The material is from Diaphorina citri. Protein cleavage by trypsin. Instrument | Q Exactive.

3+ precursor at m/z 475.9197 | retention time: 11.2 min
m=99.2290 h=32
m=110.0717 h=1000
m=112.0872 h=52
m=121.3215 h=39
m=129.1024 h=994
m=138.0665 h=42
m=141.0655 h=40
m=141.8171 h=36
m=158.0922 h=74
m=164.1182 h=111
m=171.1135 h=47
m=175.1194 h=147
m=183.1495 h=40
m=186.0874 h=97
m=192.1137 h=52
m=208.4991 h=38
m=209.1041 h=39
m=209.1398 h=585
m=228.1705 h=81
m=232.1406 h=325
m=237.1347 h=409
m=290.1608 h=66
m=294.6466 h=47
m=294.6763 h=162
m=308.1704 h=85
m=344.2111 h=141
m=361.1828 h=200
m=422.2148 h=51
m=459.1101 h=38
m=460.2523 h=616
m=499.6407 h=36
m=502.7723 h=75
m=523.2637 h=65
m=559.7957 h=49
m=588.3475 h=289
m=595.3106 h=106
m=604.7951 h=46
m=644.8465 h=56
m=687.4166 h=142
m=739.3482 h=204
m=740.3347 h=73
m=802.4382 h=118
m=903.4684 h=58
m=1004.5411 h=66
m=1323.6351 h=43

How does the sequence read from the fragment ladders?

Neutral precursor mass: 1424.737 Da, from m/z 475.9197 at charge 3+.

y ions: C-terminus first, starting mass water plus a proton (19.018):
y1 175.1194: +156.1016 = R
y2 232.1406: +57.0212 = G
y3 361.1828: +129.0422 = E
y4 460.2523: +99.0695 = V
y5 588.3475: +128.0952 = K
y6 687.4166: +99.0691 = V
y7 802.4382: +115.0216 = D
y9 1004.5411: +202.1029 = possibly T + T
From the final y ion to the whole peptide (MH+): 421.20 = an unresolved gap

b ions: N-terminus first, starting mass one proton (1.007):
b2 237.1347: +236.1274 = a gap (could be H + V, in either order)
b3 308.1704: +71.0357 = A
b4 422.2148: +114.0444 = N
b5 523.2637: +101.0489 = T

The complement of y 802.4382 lies 101.05 from b 523.2637: T

From these steps alone: (236.1274 Da)ANTTDVKVEGR.

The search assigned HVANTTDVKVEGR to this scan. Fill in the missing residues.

The gap of 236.1274 is HV, calculated 236.127.
Calculated mass 1424.737 Da; observed 1424.737 Da.

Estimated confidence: secure
Fragment assignments:
110.0717,immonium H
460.2523,y4
209.1398,a2
237.1347,b2
232.1406,y2
588.3475,y5
361.1828,y3
294.6763,y5^2+
175.1194,y1
687.4166,y6
344.2111,y6^2+
802.4382,y7
595.3106,y11^2+
186.0874,internal AN
308.1704,b3
228.1705,internal VK
502.7723,y9^2+
158.0922,y1-17
290.1608,b3-18
1004.5411,y9
523.2637,b5
644.8465,y12^2+
112.0872,immonium R-17
422.2148,b4
559.7957,y10^2+
171.1135,internal VA